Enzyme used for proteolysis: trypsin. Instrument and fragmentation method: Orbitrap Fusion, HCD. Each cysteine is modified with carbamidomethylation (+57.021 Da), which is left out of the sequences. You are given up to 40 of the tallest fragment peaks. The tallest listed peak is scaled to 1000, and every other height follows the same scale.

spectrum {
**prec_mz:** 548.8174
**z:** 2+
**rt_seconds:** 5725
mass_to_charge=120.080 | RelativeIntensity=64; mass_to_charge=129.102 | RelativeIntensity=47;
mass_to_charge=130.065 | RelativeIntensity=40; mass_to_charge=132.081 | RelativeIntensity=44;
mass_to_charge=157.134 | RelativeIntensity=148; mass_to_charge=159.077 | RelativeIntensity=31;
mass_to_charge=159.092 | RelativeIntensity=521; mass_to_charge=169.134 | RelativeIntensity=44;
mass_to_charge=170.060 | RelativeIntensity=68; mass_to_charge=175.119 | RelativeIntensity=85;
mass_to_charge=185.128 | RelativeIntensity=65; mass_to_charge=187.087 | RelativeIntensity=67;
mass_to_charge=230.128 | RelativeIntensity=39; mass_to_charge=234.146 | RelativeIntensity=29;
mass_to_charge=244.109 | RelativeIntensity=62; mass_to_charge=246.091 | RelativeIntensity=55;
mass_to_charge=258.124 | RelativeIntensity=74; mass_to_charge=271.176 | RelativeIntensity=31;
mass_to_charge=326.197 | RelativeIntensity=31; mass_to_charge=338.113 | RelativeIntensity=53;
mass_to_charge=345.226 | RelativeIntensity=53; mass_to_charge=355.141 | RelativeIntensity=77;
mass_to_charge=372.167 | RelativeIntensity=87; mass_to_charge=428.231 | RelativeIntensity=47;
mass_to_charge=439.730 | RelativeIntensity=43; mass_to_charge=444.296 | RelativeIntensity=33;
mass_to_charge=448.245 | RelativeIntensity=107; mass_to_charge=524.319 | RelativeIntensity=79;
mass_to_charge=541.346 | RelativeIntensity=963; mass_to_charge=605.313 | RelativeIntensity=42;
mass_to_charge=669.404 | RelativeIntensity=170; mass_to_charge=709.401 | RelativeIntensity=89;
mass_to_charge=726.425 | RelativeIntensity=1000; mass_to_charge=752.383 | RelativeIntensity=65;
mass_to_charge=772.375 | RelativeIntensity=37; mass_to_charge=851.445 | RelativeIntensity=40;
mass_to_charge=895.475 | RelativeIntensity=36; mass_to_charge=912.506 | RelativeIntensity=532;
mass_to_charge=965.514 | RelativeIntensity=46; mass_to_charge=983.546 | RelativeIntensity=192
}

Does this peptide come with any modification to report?
Modifications to report: none.

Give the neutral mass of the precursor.
Evaluating 2 × (m/z − 1.00728) gives 1095.620 Da.

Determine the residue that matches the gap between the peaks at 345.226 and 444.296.
The distance between the peaks is 99.070, which fits the residue mass of valine (V), 99.068.

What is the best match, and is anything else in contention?
LAWGQPVGLR
Certainty: confident

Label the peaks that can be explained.
| m/z | ion |
|---|---|
| 157.134 | a2 |
| 159.092 | Imm-W |
| 175.119 | y1 |
| 185.128 | b2 |
| 230.128 | int(AW-CO) |
| 244.109 | int(WG) |
| 258.124 | int(AW) |
| 271.176 | y5^2 |
| 345.226 | y3 |
| 372.167 | int(WGQ) |
| 428.231 | b4 |
| 444.296 | y4 |
| 448.245 | y8-NH3^2 |
| 524.319 | y5-NH3 |
| 541.346 | y5 |
| 669.404 | y6 |
| 709.401 | y7-NH3 |
| 726.425 | y7 |
| 895.475 | y8-NH3 |
| 912.506 | y8 |
| 983.546 | y9 |

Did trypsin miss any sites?
No site was missed.

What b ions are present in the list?
b2 and b4.